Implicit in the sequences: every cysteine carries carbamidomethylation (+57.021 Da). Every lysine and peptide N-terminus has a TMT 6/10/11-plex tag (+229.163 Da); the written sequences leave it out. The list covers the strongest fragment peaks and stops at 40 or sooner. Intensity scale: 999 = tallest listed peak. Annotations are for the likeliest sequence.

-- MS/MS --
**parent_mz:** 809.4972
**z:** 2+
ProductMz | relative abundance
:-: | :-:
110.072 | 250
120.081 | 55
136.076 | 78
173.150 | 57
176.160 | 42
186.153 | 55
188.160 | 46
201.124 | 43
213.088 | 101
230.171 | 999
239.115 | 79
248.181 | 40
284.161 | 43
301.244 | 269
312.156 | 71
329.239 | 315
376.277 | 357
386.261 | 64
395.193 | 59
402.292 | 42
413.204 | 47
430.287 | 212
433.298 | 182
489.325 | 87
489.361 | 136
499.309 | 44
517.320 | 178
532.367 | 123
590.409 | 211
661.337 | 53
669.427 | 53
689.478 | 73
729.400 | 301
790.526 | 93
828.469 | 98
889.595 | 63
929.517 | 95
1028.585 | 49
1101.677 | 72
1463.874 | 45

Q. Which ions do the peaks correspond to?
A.
376.28,y1
489.36,y2
590.41,y3
689.48,y4
790.53,y5
889.60,y6
1101.68,y8
329.24,b1
430.29,b2
517.32,b3
729.40,b5
828.47,b6
929.52,b7
1028.59,b8
499.31,b3-H2O
301.24,a1
402.29,a2
489.33,a3
201.12,internal-VT
213.09,internal-PN[Deamidated]
312.16,internal-PN[Deamidated]V
413.20,internal-PN[Deamidated]VT
230.17,cleaved tag

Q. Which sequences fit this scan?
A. VTSPN[Deamidated]VTVTLK (firm, 99%)